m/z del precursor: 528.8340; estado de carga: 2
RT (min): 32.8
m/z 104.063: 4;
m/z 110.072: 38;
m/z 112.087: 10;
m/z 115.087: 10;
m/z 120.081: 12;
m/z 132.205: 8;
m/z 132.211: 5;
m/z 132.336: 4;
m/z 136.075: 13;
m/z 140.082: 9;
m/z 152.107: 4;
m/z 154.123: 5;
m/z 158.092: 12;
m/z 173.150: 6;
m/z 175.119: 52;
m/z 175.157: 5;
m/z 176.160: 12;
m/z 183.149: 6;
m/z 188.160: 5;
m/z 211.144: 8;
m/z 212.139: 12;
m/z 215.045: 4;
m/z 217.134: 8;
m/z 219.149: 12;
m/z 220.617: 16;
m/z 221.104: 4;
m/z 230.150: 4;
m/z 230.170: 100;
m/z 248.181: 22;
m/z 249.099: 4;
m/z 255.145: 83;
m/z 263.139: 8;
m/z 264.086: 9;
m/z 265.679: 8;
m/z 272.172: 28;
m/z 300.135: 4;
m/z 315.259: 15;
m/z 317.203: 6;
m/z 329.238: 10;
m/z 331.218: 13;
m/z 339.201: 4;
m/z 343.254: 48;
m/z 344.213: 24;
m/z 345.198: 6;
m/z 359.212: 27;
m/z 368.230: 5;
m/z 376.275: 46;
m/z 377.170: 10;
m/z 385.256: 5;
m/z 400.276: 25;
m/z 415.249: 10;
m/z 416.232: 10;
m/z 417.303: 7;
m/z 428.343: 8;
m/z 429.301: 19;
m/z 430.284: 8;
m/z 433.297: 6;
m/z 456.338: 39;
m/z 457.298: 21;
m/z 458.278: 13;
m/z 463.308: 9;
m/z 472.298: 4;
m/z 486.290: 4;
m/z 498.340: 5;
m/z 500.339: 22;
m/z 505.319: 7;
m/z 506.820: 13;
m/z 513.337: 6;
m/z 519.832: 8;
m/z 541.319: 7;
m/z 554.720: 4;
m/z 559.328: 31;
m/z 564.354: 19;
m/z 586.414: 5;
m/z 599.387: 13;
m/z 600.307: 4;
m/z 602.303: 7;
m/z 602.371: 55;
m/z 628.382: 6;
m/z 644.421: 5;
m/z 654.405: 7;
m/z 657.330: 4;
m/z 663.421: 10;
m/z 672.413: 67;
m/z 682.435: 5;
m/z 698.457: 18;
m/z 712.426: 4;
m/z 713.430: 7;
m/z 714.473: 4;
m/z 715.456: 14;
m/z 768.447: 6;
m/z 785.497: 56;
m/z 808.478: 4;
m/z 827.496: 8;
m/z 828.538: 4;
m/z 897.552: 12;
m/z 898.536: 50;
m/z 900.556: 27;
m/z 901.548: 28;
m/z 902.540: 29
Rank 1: (tmt)-EVTLLPR
P(correct): 99%
PTMs: a TMT 6/10/11-plex tag on the N-terminus; Elemental formula: C45[13C]4H86N11[15N]O13; Monoisotopic mass: 1055.6542 Da; Mass error: -0.7 ppm; Bond coverage: 6 of 6; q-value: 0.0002; Precursor neutral mass: 1055.653 Da
Ion assignments: imm R-NH3 at 112.087, y1-NH3 at 158.092, y1 at 175.119, cleaved tag at 230.170, y2-NH3 at 255.145, y2 at 272.172, a1 at 331.218, b1 at 359.212, y3-NH3 at 368.230, y3 at 385.256, a2 at 430.284, b2 at 458.278, y4 at 498.340, precursor-H2O++ at 519.832, b3-H2O at 541.319, b3 at 559.328, y5 at 599.387, a4 at 644.421, b4-H2O at 654.405, b4 at 672.413, y6 at 698.457, b5 at 785.497

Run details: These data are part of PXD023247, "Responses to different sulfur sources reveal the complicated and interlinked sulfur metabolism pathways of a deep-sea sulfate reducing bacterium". This one is from Oceanidesulfovibrio marinus. The sample: run type: fraction series; strain: CS1; material: cells. The proteins had been digested by trypsin. Spectra were acquired by HCD fragmentation; the instrument was Q Exactive Plus.